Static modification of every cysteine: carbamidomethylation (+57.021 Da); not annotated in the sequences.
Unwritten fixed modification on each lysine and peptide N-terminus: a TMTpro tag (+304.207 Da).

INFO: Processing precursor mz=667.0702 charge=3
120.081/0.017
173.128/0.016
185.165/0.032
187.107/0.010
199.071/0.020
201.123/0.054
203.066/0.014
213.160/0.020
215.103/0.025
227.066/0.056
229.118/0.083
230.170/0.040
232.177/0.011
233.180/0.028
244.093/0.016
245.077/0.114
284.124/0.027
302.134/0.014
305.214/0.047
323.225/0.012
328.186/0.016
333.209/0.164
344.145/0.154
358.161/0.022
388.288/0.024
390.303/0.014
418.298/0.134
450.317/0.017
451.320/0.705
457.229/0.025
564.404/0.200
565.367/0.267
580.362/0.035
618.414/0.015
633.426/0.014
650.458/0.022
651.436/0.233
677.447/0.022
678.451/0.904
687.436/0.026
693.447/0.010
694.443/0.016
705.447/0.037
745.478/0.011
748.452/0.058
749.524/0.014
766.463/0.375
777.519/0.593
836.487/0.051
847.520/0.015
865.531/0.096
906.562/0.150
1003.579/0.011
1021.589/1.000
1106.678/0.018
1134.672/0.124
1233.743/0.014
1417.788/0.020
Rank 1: LFLVEDLVDSLK
Confidence: 0.99
Mods: only the fixed ones; Calculated mass: 1998.1898 Da; Precursor error: -0.5 ppm; Share of listed intensity explained: 91%; Bonds covered: 11 of 11; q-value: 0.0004; Taxon: Python bivittatus; Order not fixed by the main ion series: none
Ions assigned: y1 451.320 | y2 564.404 | y3 651.436 | y4 766.463 | y5 865.531 | b1 418.298 | b2 565.367 | b3 678.451 | b4 777.519 | b5 906.562 | b6 1021.589 | b7 1134.672 | b8 1233.743 | y3-H2O 633.426 | y4-H2O 748.452 | y5-H2O 847.520 | b6-H2O 1003.579 | b10-H2O 1417.788 | a1 390.303 | a3 650.458 | a4 749.524 | a7 1106.678 | internal SL-CO 173.128 | internal LV-CO 185.165 | internal VD-CO 187.107 | internal SL 201.123 | internal DS 203.066 | internal LV 213.160 | internal VD 215.103 | internal ED-H2O 227.066 | internal VE 229.118 | internal ED 245.077 | internal VDS-H2O 284.124 | internal VDS 302.134 | internal DLV 328.186 | internal VED 344.145 | internal EDL 358.161 | internal LVED 457.229 | immonium F 120.081 | whole tag 305.214

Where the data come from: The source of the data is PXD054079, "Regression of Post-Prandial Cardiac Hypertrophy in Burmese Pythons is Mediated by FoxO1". Material from Python bivittatus was analysed. Sample conditions: material: heart ventricle tissue; mixed: pooled feeding timepoints (TMT multiplex). Digested with trypsin. The peptides were measured on Q Exactive HF-X. Where isotope peaks gave a fragment's charge, it was converted to its singly charged m/z.